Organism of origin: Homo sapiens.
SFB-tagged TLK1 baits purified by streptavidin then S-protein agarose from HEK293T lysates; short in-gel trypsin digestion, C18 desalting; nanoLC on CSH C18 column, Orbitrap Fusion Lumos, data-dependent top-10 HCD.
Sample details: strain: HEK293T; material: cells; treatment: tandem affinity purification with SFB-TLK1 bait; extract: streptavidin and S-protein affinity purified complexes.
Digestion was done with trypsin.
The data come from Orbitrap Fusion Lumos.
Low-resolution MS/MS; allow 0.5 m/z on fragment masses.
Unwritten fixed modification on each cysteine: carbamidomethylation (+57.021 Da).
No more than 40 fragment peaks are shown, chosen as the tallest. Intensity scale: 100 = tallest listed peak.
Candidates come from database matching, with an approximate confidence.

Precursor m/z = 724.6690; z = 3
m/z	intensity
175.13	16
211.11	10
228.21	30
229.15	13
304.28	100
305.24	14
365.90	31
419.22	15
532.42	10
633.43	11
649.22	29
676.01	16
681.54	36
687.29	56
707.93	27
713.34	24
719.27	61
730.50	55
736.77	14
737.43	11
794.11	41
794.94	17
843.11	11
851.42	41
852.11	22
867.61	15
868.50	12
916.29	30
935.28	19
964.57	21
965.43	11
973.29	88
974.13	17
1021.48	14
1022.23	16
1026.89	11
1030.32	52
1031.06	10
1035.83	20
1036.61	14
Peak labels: y1+ +R (175.13), y2+ +E (304.28), y3+ +N(deam) (419.22), y4+ +L (532.42), y5+ +T (633.43), y6+ +P (730.50), y6++ (365.90), y7+ +H (867.61), y12++ (736.77), y13++ +N (794.11), y14++ +D (851.42), y15++ +E (916.29), y16++ +N (973.29), y16+++ (649.22), y17++ +N (1030.32), y17+++ (687.29), b2+ +IN (228.21), b16++ (935.28), b2-NH3+ (211.11)
Candidate: INNEDNSQFKDHPTLN(deam)ER
Certainty: firm, 98%
Modified residues: deamidation on N16; Calculated mass: 2170.9879 Da; Error: -1.3 ppm; Share of listed intensity explained: 63%; Source protein: Serine/threonine-protein kinase tousled-like 1 (TLK1, Q9UKI8); Taxon: Homo sapiens; Order taken from the database: S7-D11